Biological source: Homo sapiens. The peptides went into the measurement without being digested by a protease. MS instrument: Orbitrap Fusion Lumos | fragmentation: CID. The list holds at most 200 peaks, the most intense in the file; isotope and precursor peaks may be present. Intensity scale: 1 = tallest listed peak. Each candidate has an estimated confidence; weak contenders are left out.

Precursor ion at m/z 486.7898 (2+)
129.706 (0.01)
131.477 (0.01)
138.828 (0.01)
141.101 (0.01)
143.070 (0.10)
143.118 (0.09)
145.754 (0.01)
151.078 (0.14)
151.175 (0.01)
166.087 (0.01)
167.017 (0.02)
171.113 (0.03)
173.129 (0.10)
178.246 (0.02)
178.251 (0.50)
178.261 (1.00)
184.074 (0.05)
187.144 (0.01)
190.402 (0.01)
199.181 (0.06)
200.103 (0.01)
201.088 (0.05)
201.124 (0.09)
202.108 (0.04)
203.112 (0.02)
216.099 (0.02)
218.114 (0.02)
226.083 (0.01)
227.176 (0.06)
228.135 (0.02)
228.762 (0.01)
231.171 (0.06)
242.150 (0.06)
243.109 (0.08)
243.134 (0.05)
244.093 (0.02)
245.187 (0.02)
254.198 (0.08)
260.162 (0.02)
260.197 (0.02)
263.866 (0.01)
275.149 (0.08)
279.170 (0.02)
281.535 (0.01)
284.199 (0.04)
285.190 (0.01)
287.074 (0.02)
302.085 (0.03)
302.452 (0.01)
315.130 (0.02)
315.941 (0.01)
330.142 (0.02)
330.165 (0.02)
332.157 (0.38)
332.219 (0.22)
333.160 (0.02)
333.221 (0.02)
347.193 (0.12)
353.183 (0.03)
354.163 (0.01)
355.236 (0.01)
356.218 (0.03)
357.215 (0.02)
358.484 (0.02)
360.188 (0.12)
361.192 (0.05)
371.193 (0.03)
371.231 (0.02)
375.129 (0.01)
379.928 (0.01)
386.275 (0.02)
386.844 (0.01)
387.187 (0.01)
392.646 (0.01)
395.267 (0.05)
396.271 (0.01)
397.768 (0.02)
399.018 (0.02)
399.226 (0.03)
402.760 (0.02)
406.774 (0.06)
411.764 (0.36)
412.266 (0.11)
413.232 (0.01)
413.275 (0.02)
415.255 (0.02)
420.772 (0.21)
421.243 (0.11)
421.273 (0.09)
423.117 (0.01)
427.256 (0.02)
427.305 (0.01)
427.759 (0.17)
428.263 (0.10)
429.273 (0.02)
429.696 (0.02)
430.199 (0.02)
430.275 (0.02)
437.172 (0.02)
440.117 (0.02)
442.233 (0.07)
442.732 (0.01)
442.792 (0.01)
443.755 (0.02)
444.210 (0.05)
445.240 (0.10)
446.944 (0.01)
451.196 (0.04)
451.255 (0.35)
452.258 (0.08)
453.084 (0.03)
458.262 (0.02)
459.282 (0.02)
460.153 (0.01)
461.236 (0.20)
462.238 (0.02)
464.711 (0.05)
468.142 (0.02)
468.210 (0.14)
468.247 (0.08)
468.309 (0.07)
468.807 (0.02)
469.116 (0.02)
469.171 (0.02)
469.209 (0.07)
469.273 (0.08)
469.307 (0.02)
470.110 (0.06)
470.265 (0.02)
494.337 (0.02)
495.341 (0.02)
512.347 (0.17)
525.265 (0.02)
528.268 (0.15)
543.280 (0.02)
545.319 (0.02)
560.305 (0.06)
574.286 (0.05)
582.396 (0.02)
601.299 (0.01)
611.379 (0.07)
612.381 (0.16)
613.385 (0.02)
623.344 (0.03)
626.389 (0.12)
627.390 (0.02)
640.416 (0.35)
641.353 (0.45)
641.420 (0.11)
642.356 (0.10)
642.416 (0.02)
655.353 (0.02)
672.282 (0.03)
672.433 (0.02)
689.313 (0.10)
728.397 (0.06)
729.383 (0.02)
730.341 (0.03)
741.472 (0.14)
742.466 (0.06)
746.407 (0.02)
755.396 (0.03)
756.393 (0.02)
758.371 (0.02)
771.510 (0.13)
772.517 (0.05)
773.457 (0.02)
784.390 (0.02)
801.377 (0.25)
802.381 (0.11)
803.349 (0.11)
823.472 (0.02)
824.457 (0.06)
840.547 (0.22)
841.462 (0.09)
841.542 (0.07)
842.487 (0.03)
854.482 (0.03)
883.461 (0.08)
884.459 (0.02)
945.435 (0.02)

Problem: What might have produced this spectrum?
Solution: ILSVVNSQL - almost certain, 99%

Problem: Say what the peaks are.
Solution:
m/z 260.162: y2
m/z 347.193: y3
m/z 461.236: y4
m/z 560.305: y5
m/z 746.407: y7
m/z 227.176: b2
m/z 413.275: b4
m/z 512.347: b5
m/z 626.389: b6
m/z 242.150: y2-H2O
m/z 243.134: y2-NH3
m/z 330.165: y3-NH3
m/z 444.210: y4-NH3
m/z 543.280: y5-NH3
m/z 728.397: y7-H2O
m/z 729.383: y7-NH3
m/z 395.267: b4-H2O
m/z 494.337: b5-H2O
m/z 823.472: b8-H2O
m/z 824.457: b8-NH3
m/z 199.181: a2
m/z 396.271: b4-H2O isotope
m/z 462.238: y4 isotope
m/z 627.390: b6 isotope

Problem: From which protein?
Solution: Protein associated with UVRAG as autophagy enhancer (RUBCNL, Q9H714), residues 355 to 363.

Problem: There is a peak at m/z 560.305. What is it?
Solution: m/z 560.305, ion y5, the last 5 residues (VNSQL), charge 1+.

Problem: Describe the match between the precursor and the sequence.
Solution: A theoretical m/z of 486.7898 puts the error at -0.1 ppm.

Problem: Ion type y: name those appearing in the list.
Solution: y2, y3, y4, y5 and y7.